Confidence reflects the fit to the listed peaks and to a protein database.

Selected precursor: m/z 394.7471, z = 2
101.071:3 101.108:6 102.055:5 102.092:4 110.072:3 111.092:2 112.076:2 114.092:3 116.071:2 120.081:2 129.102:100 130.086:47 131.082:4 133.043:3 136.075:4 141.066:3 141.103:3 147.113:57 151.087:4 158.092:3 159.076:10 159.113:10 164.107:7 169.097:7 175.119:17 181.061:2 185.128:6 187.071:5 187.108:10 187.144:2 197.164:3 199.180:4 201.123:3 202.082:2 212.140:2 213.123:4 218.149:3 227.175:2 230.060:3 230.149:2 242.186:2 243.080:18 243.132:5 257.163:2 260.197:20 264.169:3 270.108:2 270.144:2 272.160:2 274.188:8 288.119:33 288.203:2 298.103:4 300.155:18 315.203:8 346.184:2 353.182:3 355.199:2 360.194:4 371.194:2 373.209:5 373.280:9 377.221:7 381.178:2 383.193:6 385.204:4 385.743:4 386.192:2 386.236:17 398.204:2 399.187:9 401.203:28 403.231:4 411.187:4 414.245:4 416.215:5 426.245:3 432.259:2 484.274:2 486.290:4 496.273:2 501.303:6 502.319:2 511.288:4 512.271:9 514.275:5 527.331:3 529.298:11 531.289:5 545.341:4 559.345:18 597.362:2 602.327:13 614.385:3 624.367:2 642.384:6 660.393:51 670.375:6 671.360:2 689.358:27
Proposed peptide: KTGELIK, probability 0.99
Chemical formula: C35H65N9O11 | Theoretical neutral mass: 787.4804 Da | Error: -0.9 ppm | Bond coverage: 6 of 6 | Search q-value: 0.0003 | Measured neutral mass: 787.480 Da
Interpreted peaks: y1-H2O = 129.102, y1 = 147.113, y6 = 660.393, y1-NH3 = 130.086, int(TGE) = 288.119, int(TGEL) = 401.203, y2 = 260.197, y5 = 559.345, int(GEL) = 300.155, precursor-NH3^2+ = 386.236, b5 = 529.298, y3 = 373.280, b4-NH3 = 399.187, b5-NH3 = 512.271, b6 = 642.384, a1 = 101.108, a5 = 501.303, imm(E) = 102.055, b4 = 416.215, b5-H2O = 511.288, precursor-H2O^2+ = 385.743, b2-NH3 = 213.123, a6 = 614.385, y2-H2O = 242.186, b6-H2O = 624.367, int(TGE-H2O) = 270.108, b2-H2O = 212.140, b4-H2O = 398.204, y4 = 502.319, b3-NH3 = 270.144, b2 = 230.149

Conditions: The peptides result from digestion with trypsin. Fragmentation: HCD; instrument: Q Exactive HF.